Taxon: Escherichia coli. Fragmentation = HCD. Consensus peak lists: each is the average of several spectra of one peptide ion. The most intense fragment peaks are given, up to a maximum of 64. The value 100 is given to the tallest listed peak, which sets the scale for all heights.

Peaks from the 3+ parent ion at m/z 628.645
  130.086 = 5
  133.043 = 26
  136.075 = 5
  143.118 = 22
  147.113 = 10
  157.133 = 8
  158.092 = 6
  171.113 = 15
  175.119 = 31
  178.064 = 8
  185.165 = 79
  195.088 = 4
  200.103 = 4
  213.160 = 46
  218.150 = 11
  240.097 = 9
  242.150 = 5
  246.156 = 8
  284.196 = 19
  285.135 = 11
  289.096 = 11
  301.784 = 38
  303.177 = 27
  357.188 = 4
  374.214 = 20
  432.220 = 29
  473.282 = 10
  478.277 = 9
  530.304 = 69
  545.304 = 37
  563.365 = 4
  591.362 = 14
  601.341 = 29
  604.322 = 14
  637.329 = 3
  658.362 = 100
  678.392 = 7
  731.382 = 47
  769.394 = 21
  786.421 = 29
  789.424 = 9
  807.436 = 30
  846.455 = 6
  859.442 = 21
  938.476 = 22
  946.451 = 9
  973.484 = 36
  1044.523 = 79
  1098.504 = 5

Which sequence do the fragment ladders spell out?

Precursor m/z = 628.645, charge = 3+, neutral mass = 1882.913 Da.

y ions in order from the C-terminus, measured from water plus a proton (19.018):
y1 175.119: +156.101 = R
y2 246.156: +71.037 = A
y3 374.214: +128.058 = Q
y4 473.282: +99.068 = V
y5 530.304: +57.022 = G
y6 601.341: +71.037 = A
y7 658.362: +57.021 = G
y8 786.421: +128.059 = Q
y ion 946.451: +160.030 = a gap that may be C + G (this step gives no order)
From the end of the y ladder to the whole peptide (MH+): 937.47 = an open gap

Take a proton (1.007) as the start and read the b series from the N-terminus:
b2 171.113: +170.106 = a gap that may be A + V, or G + L/I (this step gives no order)
b3 284.196: +113.083 = L/I
b5 478.277: +194.081 = a gap that may be G + H (this step gives no order)
b6 591.362: +113.085 = L/I
b7 678.392: +87.030 = S
b8 807.436: +129.044 = E
b9 938.476: +131.040 = M
b ion 1098.504: +160.028 = a gap that may be C + G (this step gives no order)

From these steps alone: (170.106 Da)L(194.081 Da)LSEM(160.028 Da)QGAGVQAR. Read L as L or I.

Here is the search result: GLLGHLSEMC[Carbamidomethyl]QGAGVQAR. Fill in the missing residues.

GL weighs 170.106, for the gap of 170.106.
GH weighs 194.080, for the gap of 194.081.
C[Carbamidomethyl] weighs 160.031, for the gap of 160.028.
Calculated mass 1882.914 Da; observed 1882.913 Da.

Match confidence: 99%
Peak identities: 175.119 y1, 246.156 y2, 374.214 y3, 473.282 y4, 530.304 y5, 601.341 y6, 658.362 y7, 786.421 y8, 946.451 y9, 171.113 b2, 284.196 b3, 478.277 b5, 591.362 b6, 678.392 b7, 807.436 b8, 938.476 b9, 1098.504 b10, 158.092 y1-NH3, 357.188 y3-NH3, 769.394 y8-NH3, 789.424 b8-H2O, 143.118 a2, 563.365 a6, 195.088 internal GH, 200.103 internal QA, 289.096 internal C[Carbamidomethyl]Q, 133.043 imm C(cam)